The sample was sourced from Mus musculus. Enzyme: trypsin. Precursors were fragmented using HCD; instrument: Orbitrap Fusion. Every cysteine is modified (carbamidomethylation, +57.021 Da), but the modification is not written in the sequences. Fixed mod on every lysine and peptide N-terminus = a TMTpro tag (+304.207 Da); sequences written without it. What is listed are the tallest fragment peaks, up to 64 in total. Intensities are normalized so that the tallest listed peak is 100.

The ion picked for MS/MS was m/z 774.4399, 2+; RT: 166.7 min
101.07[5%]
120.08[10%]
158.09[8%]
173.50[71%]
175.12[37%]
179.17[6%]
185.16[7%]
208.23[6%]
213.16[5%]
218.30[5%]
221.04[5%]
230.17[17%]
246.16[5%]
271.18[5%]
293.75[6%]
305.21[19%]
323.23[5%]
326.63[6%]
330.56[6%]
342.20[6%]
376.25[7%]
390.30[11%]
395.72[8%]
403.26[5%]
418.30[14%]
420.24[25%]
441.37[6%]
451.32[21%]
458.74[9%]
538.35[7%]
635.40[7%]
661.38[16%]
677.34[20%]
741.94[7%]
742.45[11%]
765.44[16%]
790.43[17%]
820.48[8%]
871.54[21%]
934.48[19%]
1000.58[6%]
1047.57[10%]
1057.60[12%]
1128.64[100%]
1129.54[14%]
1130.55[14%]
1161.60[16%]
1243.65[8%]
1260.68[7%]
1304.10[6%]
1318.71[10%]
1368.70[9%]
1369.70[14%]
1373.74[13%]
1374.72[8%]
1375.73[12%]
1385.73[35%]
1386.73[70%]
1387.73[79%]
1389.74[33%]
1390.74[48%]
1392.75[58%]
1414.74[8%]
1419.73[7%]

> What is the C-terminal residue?
Residue: arginine (R).

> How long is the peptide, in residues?
Number of residues: 12.

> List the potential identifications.
DAGQ[Deamidated]ISGLNVLR, probability 0.99

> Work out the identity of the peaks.
- 1128.64: y11
- 175.12: y1
- 420.24: b1
- 871.54: y8
- 677.34: b4
- 305.21: whole tag
- 934.48: b7
- 790.43: b5
- 765.44: precursor-H2O++
- 1161.60: b9
- 1057.60: y10
- 1047.57: b8
- 1243.65: b10-NH3
- 158.09: y1-NH3
- 1260.68: b10
- 1000.58: y9
- 271.18: y2-NH3